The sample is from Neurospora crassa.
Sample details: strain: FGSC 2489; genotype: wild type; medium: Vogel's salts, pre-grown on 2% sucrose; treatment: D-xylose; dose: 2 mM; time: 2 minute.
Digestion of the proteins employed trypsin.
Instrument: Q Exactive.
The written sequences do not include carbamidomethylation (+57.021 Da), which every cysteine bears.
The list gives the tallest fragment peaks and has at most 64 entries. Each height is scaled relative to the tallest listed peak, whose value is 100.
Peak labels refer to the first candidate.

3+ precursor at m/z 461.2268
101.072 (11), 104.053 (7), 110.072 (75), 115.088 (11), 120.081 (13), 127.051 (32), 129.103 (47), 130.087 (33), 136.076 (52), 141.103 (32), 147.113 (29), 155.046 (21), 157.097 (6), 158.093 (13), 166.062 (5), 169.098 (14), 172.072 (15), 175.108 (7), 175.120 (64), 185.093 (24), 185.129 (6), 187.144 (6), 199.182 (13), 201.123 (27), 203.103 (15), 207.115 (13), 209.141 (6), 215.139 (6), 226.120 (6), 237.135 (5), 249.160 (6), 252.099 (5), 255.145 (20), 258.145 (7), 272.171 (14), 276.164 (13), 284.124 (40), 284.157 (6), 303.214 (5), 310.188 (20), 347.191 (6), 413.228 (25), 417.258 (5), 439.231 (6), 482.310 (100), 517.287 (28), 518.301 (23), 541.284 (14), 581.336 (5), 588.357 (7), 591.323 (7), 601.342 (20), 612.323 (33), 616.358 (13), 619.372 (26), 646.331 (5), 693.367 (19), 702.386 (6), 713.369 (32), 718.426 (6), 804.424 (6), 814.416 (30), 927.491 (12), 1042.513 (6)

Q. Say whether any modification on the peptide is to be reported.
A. The answer is no.

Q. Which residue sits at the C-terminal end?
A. Arginine, i.e. R.

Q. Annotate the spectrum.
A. y1 at 175.120; y2 at 276.164; y3 at 413.228; y3^2+ at 207.115; y4 at 541.284; y5 at 612.323; y6 at 713.369; y7 at 814.416; y8 at 927.491; y9 at 1042.513; b2 at 172.072; y1-NH3 at 158.093; b2-NH3 at 155.046; b3-NH3 at 252.099; internal-PAD at 284.124; Q immonium at 101.072; H immonium at 110.072

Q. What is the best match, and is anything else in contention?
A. {"GNPADLTTAQHTR": "90%"}

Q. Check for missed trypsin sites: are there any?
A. No.

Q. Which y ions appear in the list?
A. y1, y2, y3, y4, y5, y6, y7, y8 and y9.